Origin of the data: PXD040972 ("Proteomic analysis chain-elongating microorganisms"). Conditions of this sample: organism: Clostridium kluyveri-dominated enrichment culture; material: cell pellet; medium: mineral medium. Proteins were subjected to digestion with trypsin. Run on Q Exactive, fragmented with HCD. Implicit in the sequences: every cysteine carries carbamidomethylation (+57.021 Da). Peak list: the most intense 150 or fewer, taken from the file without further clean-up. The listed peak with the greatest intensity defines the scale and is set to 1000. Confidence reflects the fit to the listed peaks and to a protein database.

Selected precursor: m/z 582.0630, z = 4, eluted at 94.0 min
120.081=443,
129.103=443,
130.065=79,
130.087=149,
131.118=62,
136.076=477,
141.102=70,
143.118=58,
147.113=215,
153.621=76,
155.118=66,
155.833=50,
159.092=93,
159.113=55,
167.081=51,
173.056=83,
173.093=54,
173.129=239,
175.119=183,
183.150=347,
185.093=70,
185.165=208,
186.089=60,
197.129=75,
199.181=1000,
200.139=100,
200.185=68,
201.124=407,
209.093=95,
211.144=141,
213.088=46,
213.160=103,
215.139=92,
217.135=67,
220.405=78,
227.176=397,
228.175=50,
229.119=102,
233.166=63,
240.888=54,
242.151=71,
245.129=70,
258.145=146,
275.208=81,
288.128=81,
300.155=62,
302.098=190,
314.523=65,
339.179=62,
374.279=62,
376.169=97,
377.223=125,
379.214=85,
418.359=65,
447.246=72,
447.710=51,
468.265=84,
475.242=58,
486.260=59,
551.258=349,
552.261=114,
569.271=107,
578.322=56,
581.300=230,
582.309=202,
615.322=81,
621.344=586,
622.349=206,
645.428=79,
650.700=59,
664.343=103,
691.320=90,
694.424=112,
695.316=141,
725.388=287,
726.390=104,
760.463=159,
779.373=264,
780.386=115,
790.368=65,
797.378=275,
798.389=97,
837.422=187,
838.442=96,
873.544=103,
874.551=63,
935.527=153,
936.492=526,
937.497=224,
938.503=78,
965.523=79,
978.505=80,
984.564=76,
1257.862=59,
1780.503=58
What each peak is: 147.113 [y1]; 275.208 [y2]; 374.279 [y3]; 645.428 [y6]; 760.463 [y7]; 873.544 [y8]; 936.492 [y17^2]; 569.271 [b5]; 797.378 [b7]; 129.103 [y1-H2O]; 130.087 [y1-NH3]; 984.564 [y9-NH3]; 339.179 [b3-H2O]; 551.258 [b5-H2O]; 664.343 [b6-H2O]; 779.373 [b7-H2O]; 173.093 [a2]; 300.155 [internal GEL]; 302.098 [internal DGE]; 552.261 [b5-H2O M+1]; 798.389 [b7 M+1]; 874.551 [y8 M+1]
Likeliest peptide: EARPDLDIDGELQLDASLVKK
Confidence: high, 90%
Alternatives: none
PTMs: none
Formula: C100H169N27O36
Theoretical neutral mass: 2324.2224 Da
Precursor mass error: +0.2 ppm
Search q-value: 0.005
Observed mass: 2324.223 Da
Order not fixed by the main ion series: E1-P4, L6-D7, I8-Q13, A16-L18